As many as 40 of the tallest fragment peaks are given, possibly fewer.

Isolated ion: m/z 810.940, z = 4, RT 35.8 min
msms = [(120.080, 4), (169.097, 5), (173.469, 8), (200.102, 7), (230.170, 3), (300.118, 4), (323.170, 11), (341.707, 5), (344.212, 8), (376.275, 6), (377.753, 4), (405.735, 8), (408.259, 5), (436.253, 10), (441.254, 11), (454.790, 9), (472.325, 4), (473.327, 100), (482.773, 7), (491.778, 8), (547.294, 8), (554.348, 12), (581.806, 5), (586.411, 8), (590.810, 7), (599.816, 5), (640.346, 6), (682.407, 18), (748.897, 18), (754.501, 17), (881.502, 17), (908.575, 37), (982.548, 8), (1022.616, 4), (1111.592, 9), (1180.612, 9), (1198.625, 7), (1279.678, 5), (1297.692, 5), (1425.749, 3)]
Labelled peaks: 473.327: y2; 908.575: y7; 682.407: b4; 881.502: b6; 754.501: y5; 554.348: b3; 323.170: int(PGPA); 436.253: int(PGPAI); 454.790: y7^2+; 1111.592: b8; 982.548: b7; 344.212: b1; 586.411: y3; 1198.625: b9; 200.102: int(QA); 376.275: y1; 1279.678: b10-H2O; 169.097: int(PA); 1297.692: b10; 120.080: imm(F); 1022.616: y8; 377.753: y5^2+; 230.170: intact tag; 1425.749: b11
Possible identities:
* [TMT6plex]-NPLQQATESVQAFFSAQAANPGPAIPK[TMT6plex]	almost certain, 99%
Molecular formula: C140[13C]8H232N36[15N]2O43
Share of listed intensity explained: 73%
Cleavages seen: 15 of 26
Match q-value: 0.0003
Source protein: Uncharacterized protein (CTHT_0012570, G0S172)
Measured neutral mass: 3239.731 Da

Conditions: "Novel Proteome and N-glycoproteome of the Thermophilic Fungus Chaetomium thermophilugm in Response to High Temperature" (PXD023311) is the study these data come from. Biological source: Thermochaetoides thermophila. The sample: strain: CGMCC 3.17990; material: mycelium; medium: CCM medium; time: 3 days growth; temperature: 30, 50 and 55 °C mixed in one TMT set; fraction: 12. The enzyme used for digestion was trypsin. MS/MS on Q Exactive Plus, fragmentation by HCD.